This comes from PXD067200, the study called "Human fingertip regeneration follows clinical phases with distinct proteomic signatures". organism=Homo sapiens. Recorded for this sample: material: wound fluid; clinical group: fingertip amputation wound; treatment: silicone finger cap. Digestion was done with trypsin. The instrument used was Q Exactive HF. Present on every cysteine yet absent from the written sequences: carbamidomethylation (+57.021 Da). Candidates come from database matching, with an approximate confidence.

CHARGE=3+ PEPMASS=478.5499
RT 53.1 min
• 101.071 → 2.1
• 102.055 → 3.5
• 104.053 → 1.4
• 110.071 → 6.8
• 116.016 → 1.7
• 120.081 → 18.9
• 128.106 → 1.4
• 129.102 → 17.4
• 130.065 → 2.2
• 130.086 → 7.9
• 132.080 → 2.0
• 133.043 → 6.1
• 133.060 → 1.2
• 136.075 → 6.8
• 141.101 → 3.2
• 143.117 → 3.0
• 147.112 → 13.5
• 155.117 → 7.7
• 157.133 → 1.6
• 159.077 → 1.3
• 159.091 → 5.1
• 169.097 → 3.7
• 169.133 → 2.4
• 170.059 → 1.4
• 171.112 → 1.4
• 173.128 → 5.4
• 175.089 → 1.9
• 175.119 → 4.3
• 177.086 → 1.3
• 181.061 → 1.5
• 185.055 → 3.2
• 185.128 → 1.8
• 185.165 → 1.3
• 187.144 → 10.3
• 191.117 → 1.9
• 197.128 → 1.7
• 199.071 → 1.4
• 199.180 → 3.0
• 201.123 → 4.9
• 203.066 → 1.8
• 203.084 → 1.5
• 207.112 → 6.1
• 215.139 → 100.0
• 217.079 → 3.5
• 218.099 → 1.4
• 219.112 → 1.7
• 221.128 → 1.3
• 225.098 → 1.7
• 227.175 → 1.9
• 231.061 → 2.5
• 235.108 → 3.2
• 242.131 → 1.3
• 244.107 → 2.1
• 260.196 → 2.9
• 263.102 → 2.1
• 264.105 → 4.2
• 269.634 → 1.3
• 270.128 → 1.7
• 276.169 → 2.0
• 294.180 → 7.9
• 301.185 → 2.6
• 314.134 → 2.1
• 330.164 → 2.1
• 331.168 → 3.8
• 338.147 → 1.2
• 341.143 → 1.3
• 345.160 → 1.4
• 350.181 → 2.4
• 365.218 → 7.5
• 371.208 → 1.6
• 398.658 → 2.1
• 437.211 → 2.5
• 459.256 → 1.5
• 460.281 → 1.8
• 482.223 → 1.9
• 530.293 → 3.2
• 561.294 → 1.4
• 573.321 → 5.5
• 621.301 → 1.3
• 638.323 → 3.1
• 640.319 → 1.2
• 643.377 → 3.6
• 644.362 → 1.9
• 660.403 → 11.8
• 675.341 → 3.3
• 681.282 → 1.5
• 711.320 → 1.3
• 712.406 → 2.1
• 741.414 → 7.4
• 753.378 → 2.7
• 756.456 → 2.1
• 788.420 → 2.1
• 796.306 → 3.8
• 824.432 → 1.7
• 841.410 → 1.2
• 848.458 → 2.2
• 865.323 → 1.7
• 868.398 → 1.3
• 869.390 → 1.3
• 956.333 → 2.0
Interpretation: (+26)-VSHSEDDCLAFK
How sure: 80%
Other possibilities: n/a
Matched peaks:
- immonium F, 120.081
- y1-H2O, 129.102
- y1, 147.112
- y1-NH3, 130.086
- y2, 294.180
- y3, 365.218
- immonium H, 110.071
- immonium C(cam), 133.043
- b7, 796.306
- immonium E, 102.055
- y5, 638.323
- b4, 437.211
- b3, 350.181
- b7++, 398.658
- b8, 956.333
- y2-H2O, 276.169
- a2, 185.128
- b4++, 219.112
- b6, 681.282
- int CLA, 345.160
- y7, 868.398
- b6++, 341.143
- y5-NH3, 621.301